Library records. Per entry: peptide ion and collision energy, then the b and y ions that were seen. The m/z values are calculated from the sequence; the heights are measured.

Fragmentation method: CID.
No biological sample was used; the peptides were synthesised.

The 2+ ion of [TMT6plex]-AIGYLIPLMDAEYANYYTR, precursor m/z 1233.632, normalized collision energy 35
-----
414.2914|70 b_2
471.3128|130 b_3
602.2933|20 y_4
633.2753|30 y_10²⁺
634.3762|290 b_4
698.7955|30 y_11²⁺
716.3362|30 y_5
747.4603|569 b_5
787.3734|20 y_6
860.5443|519 b_6
916.9480|10 y_15²⁺
950.4366|110 y_7
957.5970|30 b_7
998.4797|30 y_16²⁺
1026.9904|20 y_17²⁺
1070.6812|30 b_8
1079.4792|70 y_8
1083.5325|10 y_18²⁺
1150.5164|360 y_9
1201.7217|719 b_9
1265.5433|80 y_10
1316.7485|140 b_10
1387.7856|20 b_11
1396.5837|50 y_11
1509.6678|20 y_12
1516.8282|40 b_12
1606.7206|999 y_13
1679.8916|20 b_13
1719.8047|170 y_14
1832.8888|70 y_15
1995.9520|20 y_16
-----

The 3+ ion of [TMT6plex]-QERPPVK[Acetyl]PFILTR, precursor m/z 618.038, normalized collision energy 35
-----
175.1190|20 y_1
276.1666|10 y_2
322.1899|60 b_3²⁺
358.2288|120 b_1
370.7163|40 b_4²⁺
373.7316|30 y_6²⁺
389.2507|30 y_3
458.7844|50 y_7²⁺
468.7769|30 b_6²⁺
487.2714|120 b_2
502.3347|70 y_4
553.8296|190 b_7²⁺
556.8450|40 y_9²⁺
602.3560|170 b_8²⁺
605.3713|200 y_10²⁺
643.3725|60 b_3
649.4032|60 y_5
675.8902|739 b_9²⁺
683.4219|190 y_11²⁺
732.4323|999 b_10²⁺
740.4252|20 b_4
746.4559|609 y_6
747.9432|340 y_12²⁺
788.9742|689 b_11²⁺
839.4981|470 b_12²⁺
916.5615|130 y_7
936.5464|140 b_6
1015.6299|20 y_8
1106.6520|60 b_7
1112.6826|30 y_9
1209.7354|120 y_10
1350.7732|10 b_9
-----

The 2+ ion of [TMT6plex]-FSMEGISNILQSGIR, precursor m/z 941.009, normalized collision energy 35
-----
345.2245|20 y_3
377.2386|210 b_1
432.2565|80 y_4
464.2707|300 b_2
560.3151|90 y_5
595.3112|260 b_3
673.3992|220 y_6
724.3537|639 b_4
781.3752|539 b_5
786.4832|120 y_7
894.4592|470 b_6
900.5261|180 y_8
981.4913|130 b_7
987.5582|629 y_9
1095.5342|350 b_8
1100.6422|130 y_10
1157.6637|999 y_11
1208.6183|340 b_9
1286.7063|360 y_12
1321.7024|230 b_10
1417.7468|210 y_13
1449.7609|140 b_11
1504.7788|509 y_14
1536.7930|30 b_12
1593.8145|40 b_13
1706.8984|120 b_14
-----

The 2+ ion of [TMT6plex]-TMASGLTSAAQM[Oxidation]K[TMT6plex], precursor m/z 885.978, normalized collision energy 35
-----
331.2179|500 b_1
376.2757|749 y_1
462.2584|500 b_2
533.2955|749 b_3
620.3275|749 b_4
651.3697|250 y_3
677.3490|749 b_5
722.4068|250 y_4
790.4330|999 b_6
793.4440|250 y_5
891.4807|250 b_7
978.5128|250 b_8
981.5236|500 y_7
1049.5498|500 b_9
1120.5870|500 b_10
1151.6292|500 y_9
1238.6613|500 y_10
1248.6455|500 b_11
1309.6984|250 y_11
1440.7388|250 y_12
-----

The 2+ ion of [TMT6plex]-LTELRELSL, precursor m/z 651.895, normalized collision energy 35
-----
219.1339|40 y_2
343.2543|210 b_1
421.7685|240 b_5²⁺
444.3019|100 b_2
486.2898|310 b_6²⁺
542.8318|140 b_7²⁺
573.3445|999 b_3
586.3478|310 b_8²⁺
617.3617|130 y_5
686.4286|180 b_4
730.4457|959 y_6
842.5297|20 b_5
859.4883|70 y_7
960.5360|380 y_8
971.5723|10 b_6
1084.6564|30 b_7
-----

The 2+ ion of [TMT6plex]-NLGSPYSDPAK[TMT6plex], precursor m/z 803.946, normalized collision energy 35
-----
344.2131|60 b_1
376.2757|140 y_1
447.3128|10 y_2
457.2972|60 b_2
514.3187|40 b_3
544.3656|999 y_3
601.3507|130 b_4
632.3428|20 y_10²⁺
659.3926|20 y_4
746.4246|30 y_5
861.4668|40 b_6
948.4988|20 b_7
1006.5406|100 y_7
1063.5258|799 b_8
1093.5728|20 y_8
1150.5941|60 y_9
1231.6156|20 b_10
1263.6782|20 y_10
-----

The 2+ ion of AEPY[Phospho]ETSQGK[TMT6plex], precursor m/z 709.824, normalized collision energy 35
-----
376.2757|20 y_1
433.2972|90 y_2
561.3558|20 y_3
609.7839|999 y_8²⁺
648.3878|40 y_4
670.2120|40 b_5
674.3052|20 y_9²⁺
749.4355|20 y_5
771.2597|10 b_6
878.4781|10 y_6
986.3503|50 b_8
-----

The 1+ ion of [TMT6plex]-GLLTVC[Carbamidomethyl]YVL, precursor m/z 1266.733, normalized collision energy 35
-----
400.2757|50 b_2
513.3598|110 b_3
614.4075|200 b_4
713.4759|280 b_5
873.5065|330 b_6
1036.5698|589 b_7
1135.6383|999 b_8
-----